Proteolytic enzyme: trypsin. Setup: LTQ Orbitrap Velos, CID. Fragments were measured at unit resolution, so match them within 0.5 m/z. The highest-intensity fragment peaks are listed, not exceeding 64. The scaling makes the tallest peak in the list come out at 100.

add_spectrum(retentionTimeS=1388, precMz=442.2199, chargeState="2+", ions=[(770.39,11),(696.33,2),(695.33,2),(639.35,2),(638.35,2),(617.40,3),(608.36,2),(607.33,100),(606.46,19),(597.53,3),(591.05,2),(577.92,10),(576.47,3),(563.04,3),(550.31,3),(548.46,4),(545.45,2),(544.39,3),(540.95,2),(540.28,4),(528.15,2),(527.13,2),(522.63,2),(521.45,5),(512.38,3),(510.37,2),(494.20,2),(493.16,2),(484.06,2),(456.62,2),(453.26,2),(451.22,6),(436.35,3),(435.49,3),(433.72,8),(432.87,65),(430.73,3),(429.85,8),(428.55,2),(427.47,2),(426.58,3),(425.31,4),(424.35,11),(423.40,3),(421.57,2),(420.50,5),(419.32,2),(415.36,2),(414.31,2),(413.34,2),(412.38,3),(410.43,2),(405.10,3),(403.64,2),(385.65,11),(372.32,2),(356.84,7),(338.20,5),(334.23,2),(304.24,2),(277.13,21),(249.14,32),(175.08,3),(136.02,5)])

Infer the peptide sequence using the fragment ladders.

Given a precursor m/z of 442.2199 and a charge of 2+, the neutral mass equals 882.425 Da.

Stepping through the y ions from the C-terminus, beginning from water plus a proton (19.018):
y1 175.08: +156.06 = R
y3 451.22: +276.14 = a gap, perhaps E + F, or E + M(+15.99), or L/I + Y
y4 550.31: +99.09 = V
y5 607.33: +57.02 = G
y6 770.39: +163.06 = Y
From the last y ion to the intact peptide (MH+): 113.04 = L/I

Here is the b series, read from the N-terminus and starting from a proton (1.007):
b2 277.13: +276.12 = a gap, perhaps E + F, or E + M(+15.99), or L/I + Y
b3 334.23: +57.10 = G

These steps get as far as LYGV<gap 276.14>R, leaving the gaps open. Mass does not tell L from I, so L stands for either.

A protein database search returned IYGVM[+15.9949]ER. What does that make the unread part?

276.14: M[+15.9949]E, 276.078 by calculation
The whole peptide comes to 882.427 Da, against 882.425 measured.

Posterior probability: 0.99
Fragment annotation: {"136.02": "imm Y", "175.08": "y1+", "249.14": "a2+", "277.13": "b2+", "334.23": "b3+", "385.65": "y6++", "432.87": "parent-H2O++", "451.22": "y3+", "550.31": "y4+", "607.33": "y5+", "608.36": "y5+ isotope", "770.39": "y6+"}